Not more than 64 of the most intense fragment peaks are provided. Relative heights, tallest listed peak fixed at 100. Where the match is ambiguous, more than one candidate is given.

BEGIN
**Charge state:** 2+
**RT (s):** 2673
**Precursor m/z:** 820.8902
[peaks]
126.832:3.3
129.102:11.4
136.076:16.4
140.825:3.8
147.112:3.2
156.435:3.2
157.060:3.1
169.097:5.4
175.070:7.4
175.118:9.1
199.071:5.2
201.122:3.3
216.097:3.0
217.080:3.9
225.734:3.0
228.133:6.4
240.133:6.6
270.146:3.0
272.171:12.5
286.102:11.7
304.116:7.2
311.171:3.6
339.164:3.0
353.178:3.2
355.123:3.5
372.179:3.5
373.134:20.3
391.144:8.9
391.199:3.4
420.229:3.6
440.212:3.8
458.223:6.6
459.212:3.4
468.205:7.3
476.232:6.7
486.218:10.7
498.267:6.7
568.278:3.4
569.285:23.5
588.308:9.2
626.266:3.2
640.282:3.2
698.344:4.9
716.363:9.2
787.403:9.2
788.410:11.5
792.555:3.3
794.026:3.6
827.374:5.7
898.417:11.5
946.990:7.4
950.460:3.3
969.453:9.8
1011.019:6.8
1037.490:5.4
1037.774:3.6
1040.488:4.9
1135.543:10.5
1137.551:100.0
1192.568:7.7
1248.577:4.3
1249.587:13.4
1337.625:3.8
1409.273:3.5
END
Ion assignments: 175.118 -> y1 +R | 272.171 -> y2 +P | 498.267 -> y4 +PE | 698.344 -> y6 +EA | 827.374 -> y7 +E | 898.417 -> y8 +A | 969.453 -> y9 +A | 1040.488 -> y10 +A | 1137.551 -> y11 +P | 569.285 -> y11++ | 175.070 -> b2 +SS | 304.116 -> b3 +E | 391.144 -> b4 +S | 476.232 -> y9-H2O++ | 157.060 -> b2-H2O | 286.102 -> b3-H2O | 373.134 -> b4-H2O | 486.218 -> b5-H2O | 169.097 -> PA internal | 199.071 -> SE-H2O internal | 201.122 -> SL internal | 217.080 -> SE internal | 240.133 -> PAA internal | 311.171 -> PAAA internal | 440.212 -> PAAAE internal
Peptide call: SSESLPAAAEEAPEPR 99%
Modified residues: none | Elemental formula: C68H109N19O28 | Calculated monoisotopic mass: 1639.7689 Da | Precursor error: -1.9 ppm | Explained intensity: 57% | Cleavages seen: 12 of 15 | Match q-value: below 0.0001 | Organism: Homo sapiens | Precursor neutral mass: 1639.766 Da

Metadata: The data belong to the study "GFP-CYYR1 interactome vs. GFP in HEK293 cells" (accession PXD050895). In terms of species, the sample is from Homo sapiens. Sample conditions: strain: HEK293; material: cell lysate; extract: GFP-Trap affinity pull-down. The peptides come from proteins digested with trypsin. Tandem mass spectra were obtained on Q Exactive HF-X by means of HCD fragmentation.